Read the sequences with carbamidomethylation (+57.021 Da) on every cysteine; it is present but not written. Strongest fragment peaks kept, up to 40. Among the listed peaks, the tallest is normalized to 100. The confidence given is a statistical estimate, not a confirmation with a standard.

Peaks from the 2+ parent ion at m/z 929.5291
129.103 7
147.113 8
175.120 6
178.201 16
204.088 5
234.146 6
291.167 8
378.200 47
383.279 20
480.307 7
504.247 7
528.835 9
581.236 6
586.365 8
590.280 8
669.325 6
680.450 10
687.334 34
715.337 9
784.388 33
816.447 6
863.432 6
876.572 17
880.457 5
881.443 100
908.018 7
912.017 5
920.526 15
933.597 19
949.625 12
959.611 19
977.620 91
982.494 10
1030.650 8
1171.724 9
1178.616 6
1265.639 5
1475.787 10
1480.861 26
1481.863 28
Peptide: LLRPLSPVTPPPPN[Deamidated]SGSK (almost certain, 99%)
Mods: deamidation on N14
Elemental formula: C84H140N22O25
Monoisotopic mass: 1857.0360 Da
Mass error: +4.1 ppm
Bond coverage: 13 of 17
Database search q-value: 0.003
Order taken from the database: P4-L5, P7-V8, P13-N14
Fragment assignments: y1 = 147.113, y2 = 234.146, y3 = 291.167, y4 = 378.200, y6 = 590.280, y7 = 687.334, y8 = 784.388, y9 = 881.443, y10 = 982.494, y12 = 1178.616, y13 = 1265.639, y15 = 1475.787, y16++ = 816.447, b3 = 383.279, b6 = 680.450, b8 = 876.572, b9 = 977.620, b11 = 1171.724, b11++ = 586.365, b14 = 1480.861, y1-H2O = 129.103, y7-H2O = 669.325, y9-H2O = 863.432, b9-H2O = 959.611, b9-H2O++ = 480.307, b10-H2O++ = 528.835, a9 = 949.625, prec-H2O++ = 920.526, internal PPPPN[Deamidated] = 504.247, b14 13C = 1481.863

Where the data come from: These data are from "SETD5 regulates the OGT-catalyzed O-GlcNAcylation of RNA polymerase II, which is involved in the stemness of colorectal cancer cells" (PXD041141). Origin (species): Homo sapiens. Experimental condition: strain: HEK293T; material: cells, anti-FLAG immunoprecipitate (SETD5 gel band); genotype: Flag-SETD5 and OGT overexpression; treatment: Thiamet-G (OGA inhibitor); extract: anti-FLAG immunoprecipitation, in-gel tryptic digest. The peptides result from digestion with trypsin. Fragmentation: HCD; instrument: Orbitrap Fusion Lumos.